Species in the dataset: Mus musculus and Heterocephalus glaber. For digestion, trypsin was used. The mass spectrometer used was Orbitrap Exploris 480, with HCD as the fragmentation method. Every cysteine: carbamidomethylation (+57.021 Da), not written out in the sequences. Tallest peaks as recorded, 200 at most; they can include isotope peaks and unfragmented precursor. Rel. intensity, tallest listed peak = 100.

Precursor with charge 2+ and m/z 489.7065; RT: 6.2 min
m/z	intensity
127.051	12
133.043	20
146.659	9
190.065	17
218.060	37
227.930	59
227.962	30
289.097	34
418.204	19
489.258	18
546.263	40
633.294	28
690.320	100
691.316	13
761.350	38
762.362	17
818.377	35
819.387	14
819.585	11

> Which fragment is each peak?
418.20	y4
546.26	y6 +GA
633.29	y7 +S
690.32	y8 +G
761.35	y9 +A
818.38	y10 +G
218.06	b2 +CG
289.10	b3 +A
133.04	a1
190.07	a2
819.39	y10 isotope

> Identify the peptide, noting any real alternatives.
1) CGAGSGAGGER: 99%

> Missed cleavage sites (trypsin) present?
Missed sites: 0.

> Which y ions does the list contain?
y4, y6, y7, y8, y9 and y10.

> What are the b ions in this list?
b2 and b3.